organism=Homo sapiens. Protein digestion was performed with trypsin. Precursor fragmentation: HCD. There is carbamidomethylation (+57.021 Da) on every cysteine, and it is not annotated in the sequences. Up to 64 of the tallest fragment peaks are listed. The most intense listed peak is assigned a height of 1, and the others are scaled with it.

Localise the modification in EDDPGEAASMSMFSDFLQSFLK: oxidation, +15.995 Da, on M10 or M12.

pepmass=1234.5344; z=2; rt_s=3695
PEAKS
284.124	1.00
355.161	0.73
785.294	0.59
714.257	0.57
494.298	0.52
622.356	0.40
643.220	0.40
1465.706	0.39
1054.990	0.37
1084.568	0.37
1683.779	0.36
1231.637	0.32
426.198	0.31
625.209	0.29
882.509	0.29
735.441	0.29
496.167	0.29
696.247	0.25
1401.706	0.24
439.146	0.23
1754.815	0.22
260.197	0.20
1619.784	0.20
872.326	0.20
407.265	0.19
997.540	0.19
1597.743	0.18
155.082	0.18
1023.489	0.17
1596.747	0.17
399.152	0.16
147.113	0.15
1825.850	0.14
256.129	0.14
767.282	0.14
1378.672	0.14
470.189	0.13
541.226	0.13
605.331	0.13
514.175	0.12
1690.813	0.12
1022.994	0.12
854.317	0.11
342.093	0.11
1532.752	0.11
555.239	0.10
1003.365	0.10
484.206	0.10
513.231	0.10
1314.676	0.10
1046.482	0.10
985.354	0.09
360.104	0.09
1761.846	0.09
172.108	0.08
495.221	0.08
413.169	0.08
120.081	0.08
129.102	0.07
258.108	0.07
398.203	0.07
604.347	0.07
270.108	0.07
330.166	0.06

The peptide is EDDPGEAASMSM[Oxidation]FSDFLQSFLK; the site is M12. On the basis of b_10 at 1003.365, y_11 at 1378.672 and y_12 at 1465.706, the site that fits is M12, not M10.

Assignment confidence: 99%
What each peak is: y_1 (147.113) | y_2 (260.197) | y_3 (407.265) | y_4 (494.298) | y_5 (622.356) | y_6 (735.441) | y_7 (882.509) | y_8 (997.540) | y_9 (1084.568) | y_10 (1231.637) | y_11 (1378.672) | y_12 (1465.706) | y_13 (1596.747) | y_14 (1683.779) | y_15 (1754.815) | y_16 (1825.850) | y_19++ (1054.990) | b_3 (360.104) | b_5 (514.175) | b_6 (643.220) | b_7 (714.257) | b_8 (785.294) | b_9 (872.326) | b_10 (1003.365) | y_1-H2O (129.102) | y_5-H2O (604.347) | y_5-NH3 (605.331) | y_11-CH4SO (1314.676) | y_12-CH4SO (1401.706) | y_13-CH4SO (1532.752) | y_14-CH4SO (1619.784) | y_15-CH4SO (1690.813) | y_16-CH4SO (1761.846) | y_19-CH4SO++ (1022.994) | y_19-NH3++ (1046.482) | b_3-H2O (342.093) | b_4-H2O (439.146) | b_5-H2O (496.167) | b_6-H2O (625.209) | b_7-H2O (696.247) | b_8-H2O (767.282) | b_9-H2O (854.317) | b_10-H2O (985.354) | int. PG (155.082) | int. GEA (258.108) | int. DPG (270.108) | int. PGE (284.124) | int. PGEA (355.161) | int. DPGE (399.152) | int. PGEAA (426.198) | int. PGEAAS (513.231) | imm(F) (120.081) | y_19-CH4SO++ 13C (1023.489) | y_13 13C (1597.743)